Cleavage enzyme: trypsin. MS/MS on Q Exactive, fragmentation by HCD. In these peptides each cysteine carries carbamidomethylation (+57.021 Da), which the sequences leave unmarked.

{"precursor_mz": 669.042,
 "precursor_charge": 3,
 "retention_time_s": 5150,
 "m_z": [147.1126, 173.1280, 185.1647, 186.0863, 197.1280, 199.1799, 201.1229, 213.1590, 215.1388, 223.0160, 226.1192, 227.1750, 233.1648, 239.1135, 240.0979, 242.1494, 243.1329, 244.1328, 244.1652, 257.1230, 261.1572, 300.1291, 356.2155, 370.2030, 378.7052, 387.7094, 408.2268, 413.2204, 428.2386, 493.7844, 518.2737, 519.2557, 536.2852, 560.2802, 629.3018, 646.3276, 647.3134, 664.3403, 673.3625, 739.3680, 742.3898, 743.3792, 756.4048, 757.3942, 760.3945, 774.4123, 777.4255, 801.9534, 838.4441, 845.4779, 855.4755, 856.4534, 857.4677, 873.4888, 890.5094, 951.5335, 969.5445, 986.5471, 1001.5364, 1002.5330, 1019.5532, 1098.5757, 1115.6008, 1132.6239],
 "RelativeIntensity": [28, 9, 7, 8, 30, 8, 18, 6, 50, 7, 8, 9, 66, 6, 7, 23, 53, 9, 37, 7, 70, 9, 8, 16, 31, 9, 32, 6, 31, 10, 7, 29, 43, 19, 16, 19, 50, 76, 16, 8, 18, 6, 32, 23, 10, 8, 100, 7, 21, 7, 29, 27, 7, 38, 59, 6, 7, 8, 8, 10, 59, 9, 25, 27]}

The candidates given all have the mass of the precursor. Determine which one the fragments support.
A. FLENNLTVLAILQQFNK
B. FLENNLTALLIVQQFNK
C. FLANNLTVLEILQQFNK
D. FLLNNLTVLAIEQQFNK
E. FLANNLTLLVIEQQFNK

Option C: FLANNLTVLEILQQFNK. Per candidate, the matched b and y ions number 8 for A, 5 for B, 14 for C, 5 for D and 8 for E.

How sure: near certain, 99%
Explained peaks: 777.4255 -> y6, 664.3403 -> y5, 261.1572 -> b2, 233.1648 -> a2, 890.5094 -> y7, 1019.5532 -> y8, 243.1329 -> int(LE), 647.3134 -> y5-17, 215.1388 -> int(LT), 536.2852 -> y4, 873.4888 -> b8, 408.2268 -> y3, 756.4048 -> b7-18, 197.1280 -> int(LT-18), 855.4755 -> b8-18, 519.2557 -> y4-17, 147.1126 -> y1, 1132.6239 -> y9, 856.4534 -> b8-17, 1115.6008 -> b10, 757.3942 -> b7-17, 242.1494 -> int(LQ), 560.2802 -> b5, 201.1229 -> int(TV), 673.3625 -> b6, 1002.5330 -> y8-17, 760.3945 -> y6-17, 227.1750 -> int(IL), 173.1280 -> int(TV-28), 1098.5757 -> b10-17, 300.1291 -> int(ANN), 244.1328 -> y2-17, 774.4123 -> b7, 356.2155 -> int(LEI), 1001.5364 -> y8-18, 186.0863 -> int(AN), 199.1799 -> int(IL-28), 257.1230 -> int(QQ), 969.5445 -> b9-17, 518.2737 -> y4-18, 185.1647 -> int(VL-28), 213.1590 -> int(VL)